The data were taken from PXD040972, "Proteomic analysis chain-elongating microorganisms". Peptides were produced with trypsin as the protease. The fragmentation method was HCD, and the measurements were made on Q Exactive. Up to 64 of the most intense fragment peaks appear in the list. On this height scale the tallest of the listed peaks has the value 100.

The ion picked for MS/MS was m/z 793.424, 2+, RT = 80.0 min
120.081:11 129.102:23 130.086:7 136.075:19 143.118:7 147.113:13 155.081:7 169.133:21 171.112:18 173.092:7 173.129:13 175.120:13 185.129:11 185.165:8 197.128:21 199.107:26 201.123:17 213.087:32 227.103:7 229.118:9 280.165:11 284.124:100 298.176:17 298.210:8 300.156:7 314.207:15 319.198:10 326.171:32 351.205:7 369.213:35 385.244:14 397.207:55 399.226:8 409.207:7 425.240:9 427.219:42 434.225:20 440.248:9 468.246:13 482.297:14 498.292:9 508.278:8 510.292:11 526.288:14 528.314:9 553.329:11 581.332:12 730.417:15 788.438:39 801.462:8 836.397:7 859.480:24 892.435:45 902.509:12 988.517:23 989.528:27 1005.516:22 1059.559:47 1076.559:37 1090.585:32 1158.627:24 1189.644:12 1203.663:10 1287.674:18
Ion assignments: 284.12 = b3; 397.21 = b4; 892.44 = y10; 1076.56 = y12; 369.21 = a4; 213.09 = b2; 129.10 = y1-18; 1005.52 = y11; 434.23 = y4; 482.30 = a5; 147.11 = y1; 581.33 = b6; 1189.64 = y13; 510.29 = b5; 319.20 = y3; 298.21 = ALI internal; 409.21 = y9-18(2+); 300.16 = DAL internal; 130.09 = y1-17
Top candidate: PDALIALGGGSSIDATK
Probability correct: 0.99
Lower-ranked matches: n/a
Molecular formula: C68H116N18O25
Matched intensity: 39%
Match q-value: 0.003